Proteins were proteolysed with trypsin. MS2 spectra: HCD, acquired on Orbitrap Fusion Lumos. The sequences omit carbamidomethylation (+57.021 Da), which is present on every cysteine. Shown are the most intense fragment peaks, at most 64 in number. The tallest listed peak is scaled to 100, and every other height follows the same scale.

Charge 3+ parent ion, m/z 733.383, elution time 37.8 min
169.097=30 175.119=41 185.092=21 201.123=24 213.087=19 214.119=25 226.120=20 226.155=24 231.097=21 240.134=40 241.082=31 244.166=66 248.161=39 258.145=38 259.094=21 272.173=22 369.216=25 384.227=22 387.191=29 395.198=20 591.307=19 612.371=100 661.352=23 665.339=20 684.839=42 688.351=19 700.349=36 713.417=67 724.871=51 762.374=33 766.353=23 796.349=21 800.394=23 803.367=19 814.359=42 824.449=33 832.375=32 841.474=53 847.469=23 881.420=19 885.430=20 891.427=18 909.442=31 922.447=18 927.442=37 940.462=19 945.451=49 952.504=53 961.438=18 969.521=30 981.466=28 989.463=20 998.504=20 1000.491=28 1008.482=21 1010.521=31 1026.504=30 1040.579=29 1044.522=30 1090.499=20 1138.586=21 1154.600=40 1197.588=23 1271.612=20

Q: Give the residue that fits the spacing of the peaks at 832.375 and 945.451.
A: The residue mass of leucine or isoleucine (L/I) is 113.084, which matches the gap of 113.076.

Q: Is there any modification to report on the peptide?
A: Negative.

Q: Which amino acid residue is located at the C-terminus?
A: K, that is, lysine.

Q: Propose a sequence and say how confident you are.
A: EEQKSETLVNAQQTPLGTPK [99%]

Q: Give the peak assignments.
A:
internal VN 214.119
y2-H2O 226.155
a2 231.097
b2-H2O 241.082
y2 244.166
b2 259.094
internal TPLG 369.216
y4-H2O 384.227
y6 612.371
y7 713.417
b7-H2O 814.359
y8-NH3 824.449
b7 832.375
y8 841.474
b8-H2O 927.442
b8 945.451
y9-NH3 952.504
y9 969.521
b19^2 1026.504
y10 1040.579
b9 1044.522
y11 1154.600

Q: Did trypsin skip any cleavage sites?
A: missed=1; after K4.